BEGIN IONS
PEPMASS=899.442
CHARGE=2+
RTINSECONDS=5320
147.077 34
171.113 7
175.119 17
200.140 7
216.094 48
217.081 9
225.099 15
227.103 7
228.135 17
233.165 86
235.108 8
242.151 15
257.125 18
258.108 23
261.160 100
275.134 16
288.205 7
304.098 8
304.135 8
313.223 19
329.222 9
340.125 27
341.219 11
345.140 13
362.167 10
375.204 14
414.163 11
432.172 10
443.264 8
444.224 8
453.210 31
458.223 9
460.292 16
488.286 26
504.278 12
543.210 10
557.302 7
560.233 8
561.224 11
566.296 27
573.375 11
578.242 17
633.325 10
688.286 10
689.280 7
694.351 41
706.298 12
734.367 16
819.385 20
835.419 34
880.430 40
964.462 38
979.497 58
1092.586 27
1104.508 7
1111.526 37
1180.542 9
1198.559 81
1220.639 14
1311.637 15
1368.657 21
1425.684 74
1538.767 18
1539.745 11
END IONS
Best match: SHDILQWVLQTDSQQ
Reliability: 0.99
Elemental formula: C78H120N22O27
Calculated monoisotopic mass: 1796.8693 Da
Explained intensity: 36%
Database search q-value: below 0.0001
Protein match: Leucine-rich repeat-containing protein 59 (LRRC59, Q5E9X4)
Protein positions: 292-306
Protein's organism: Bos taurus
Observed mass: 1796.869 Da
Order not shown by the fragments: S1-H2, T11-D12
Fragment ions: y1 +Q (147.077) | y2 +Q (275.134) | y3 +S (362.167) | y5 +TD (578.242) | y6 +Q (706.298) | y7 +L (819.385) | b2 +SH (225.099) | b3 +D (340.125) | b4 +I (453.210) | b5 +L (566.296) | b6 +Q (694.351) | b7 +W (880.430) | b8 +V (979.497) | b9 +L (1092.586) | b10 +Q (1220.639) | y2-H2O (257.125) | y2-NH3 (258.108) | y3-NH3 (345.140) | y5-H2O (560.233) | y6-H2O (688.286) | y6-NH3 (689.280) | int(VLQ) (341.219) | int(QTDS) (432.172) | int(LQTD) (458.223)
Probably mixed in: LFIGGLSFETTEESLR, 2+, precursor 899.97. Ions: y1 (175.119) | b2 (261.160) | y2 (288.205) | b5 (488.286) | y4 (504.278) | y6 (734.367) | y7 (835.419) | y8 (964.462) | y9 (1111.526) | y10 (1198.559) | y11 (1311.637) | y12 (1368.657) | y13 (1425.684) | y14 (1538.767)

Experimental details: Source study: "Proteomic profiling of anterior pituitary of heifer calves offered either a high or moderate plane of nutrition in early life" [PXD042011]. Sample from Bos taurus. Conditions of this sample: material: anterior pituitary; time: 21 weeks of age. Peptides were produced with trypsin as the protease. The instrument was Q Exactive HF, and the fragmentation method was HCD.